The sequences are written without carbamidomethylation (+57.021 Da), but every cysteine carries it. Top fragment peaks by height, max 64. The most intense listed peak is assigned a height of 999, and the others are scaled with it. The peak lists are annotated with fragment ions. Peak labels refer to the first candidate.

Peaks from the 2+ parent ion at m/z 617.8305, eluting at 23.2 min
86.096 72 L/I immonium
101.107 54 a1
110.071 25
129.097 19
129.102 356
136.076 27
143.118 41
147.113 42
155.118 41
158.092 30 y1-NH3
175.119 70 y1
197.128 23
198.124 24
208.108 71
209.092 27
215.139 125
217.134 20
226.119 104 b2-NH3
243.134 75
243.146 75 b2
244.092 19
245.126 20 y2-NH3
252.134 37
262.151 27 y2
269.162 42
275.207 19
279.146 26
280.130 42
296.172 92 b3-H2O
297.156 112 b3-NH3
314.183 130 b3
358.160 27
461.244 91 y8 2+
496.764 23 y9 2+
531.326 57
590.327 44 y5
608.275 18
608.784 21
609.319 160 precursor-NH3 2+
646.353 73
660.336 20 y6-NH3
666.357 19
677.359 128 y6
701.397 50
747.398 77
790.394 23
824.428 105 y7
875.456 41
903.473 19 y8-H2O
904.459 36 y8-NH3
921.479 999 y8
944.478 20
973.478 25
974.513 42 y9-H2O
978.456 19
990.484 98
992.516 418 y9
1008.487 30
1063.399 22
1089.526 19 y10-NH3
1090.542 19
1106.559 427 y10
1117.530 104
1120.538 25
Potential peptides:
1. KNAPFSTNISR - 99%
Mods: none | Elemental formula: C53H87N17O17 | Mass error: -0.1 ppm | Explained intensity: 64% | Bond coverage: 8 of 10 | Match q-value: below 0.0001 | Measured neutral mass: 1233.646 Da

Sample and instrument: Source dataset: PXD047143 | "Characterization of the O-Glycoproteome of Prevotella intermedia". The biological material was derived from Prevotella intermedia ATCC 25611 = DSM 20706. The sample: strain: ATCC 25611. The digestion used trypsin. Spectra from Orbitrap Fusion Lumos.